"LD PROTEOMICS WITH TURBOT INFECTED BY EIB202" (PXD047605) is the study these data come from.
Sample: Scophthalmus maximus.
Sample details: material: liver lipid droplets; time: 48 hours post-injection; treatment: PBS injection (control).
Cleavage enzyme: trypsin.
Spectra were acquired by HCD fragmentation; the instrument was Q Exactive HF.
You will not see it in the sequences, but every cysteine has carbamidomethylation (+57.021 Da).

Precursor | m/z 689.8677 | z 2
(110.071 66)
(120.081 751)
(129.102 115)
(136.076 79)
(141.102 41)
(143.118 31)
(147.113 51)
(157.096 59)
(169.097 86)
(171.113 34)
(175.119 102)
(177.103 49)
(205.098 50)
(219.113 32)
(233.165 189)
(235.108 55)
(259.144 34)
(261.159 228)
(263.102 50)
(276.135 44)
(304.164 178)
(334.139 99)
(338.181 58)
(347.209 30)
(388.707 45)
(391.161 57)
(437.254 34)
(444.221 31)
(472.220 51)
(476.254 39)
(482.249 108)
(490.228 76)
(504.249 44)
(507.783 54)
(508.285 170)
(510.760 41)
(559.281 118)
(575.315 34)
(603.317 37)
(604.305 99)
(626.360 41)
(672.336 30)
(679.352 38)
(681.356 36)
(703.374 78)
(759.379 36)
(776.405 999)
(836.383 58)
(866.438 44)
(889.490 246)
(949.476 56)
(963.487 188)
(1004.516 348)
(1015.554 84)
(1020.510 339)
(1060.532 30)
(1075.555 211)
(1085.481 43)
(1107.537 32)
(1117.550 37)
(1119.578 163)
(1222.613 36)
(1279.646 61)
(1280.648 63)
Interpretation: VGFADLPNQVYR 90%
PTMs: none
Monoisotopic mass: 1377.7041 Da
Cleavages seen: 10 of 11
Specificity: one end was not made by the enzyme
Residues whose order the peaks leave open: N8-Q9
Explained peaks: 776.405: y6, 120.081: Imm-F, 1004.516: y8, 889.490: y7, 1075.555: y9, 304.164: b3, 129.102: a2, 175.119: y1, 334.139: internal FAD, 136.076: Imm-Y, 490.228: b5, 1280.648: y11 M+1, 1279.646: y11, 157.096: b2, 338.181: y2, 391.161: internal GFAD, 472.220: b5-H2O, 205.098: internal GF, 177.103: internal GF-CO, 388.707: y6²⁺, 276.135: internal GFA, 679.352: y5, 603.317: b6, 759.379: y6-NH3, 1222.613: y10, 681.356: parent-NH3²⁺, 575.315: a6, 437.254: y3, 219.113: internal FA